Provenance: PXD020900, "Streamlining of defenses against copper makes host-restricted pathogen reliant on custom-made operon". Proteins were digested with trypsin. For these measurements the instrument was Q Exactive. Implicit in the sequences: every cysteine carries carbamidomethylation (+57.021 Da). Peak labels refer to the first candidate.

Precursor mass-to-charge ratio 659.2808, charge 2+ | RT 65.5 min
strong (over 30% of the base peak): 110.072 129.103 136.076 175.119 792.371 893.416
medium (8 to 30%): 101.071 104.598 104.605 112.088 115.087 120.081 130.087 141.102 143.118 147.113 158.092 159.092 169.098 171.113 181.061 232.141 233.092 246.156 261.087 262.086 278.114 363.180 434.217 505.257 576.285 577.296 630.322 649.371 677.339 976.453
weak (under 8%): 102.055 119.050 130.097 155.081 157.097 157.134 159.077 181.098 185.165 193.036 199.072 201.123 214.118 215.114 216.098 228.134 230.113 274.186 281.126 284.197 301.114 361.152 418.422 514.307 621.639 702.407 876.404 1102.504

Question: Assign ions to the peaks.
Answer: 112.09 = Imm-R-NH3, 136.08 = Imm-Y, 158.09 = y1-NH3, 175.12 = y1, 214.12 = internal AAA, 215.11 = y2-NH3, 232.14 = y2, 261.09 = b2-NH3, 262.09 = internal NM[Oxidation], 278.11 = b2, 361.15 = b3-CH4SO, 363.18 = y3, 434.22 = y4, 505.26 = y5, 576.29 = y6, 677.34 = y7, 792.37 = y8, 893.42 = y9, 976.45 = y10-CH4SO

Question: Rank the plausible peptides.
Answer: {"YNM[Oxidation]TDTAAAMGR": "confident, 99%"}

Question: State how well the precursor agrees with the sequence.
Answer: -1.4 ppm, based on a calculated m/z of 659.2817.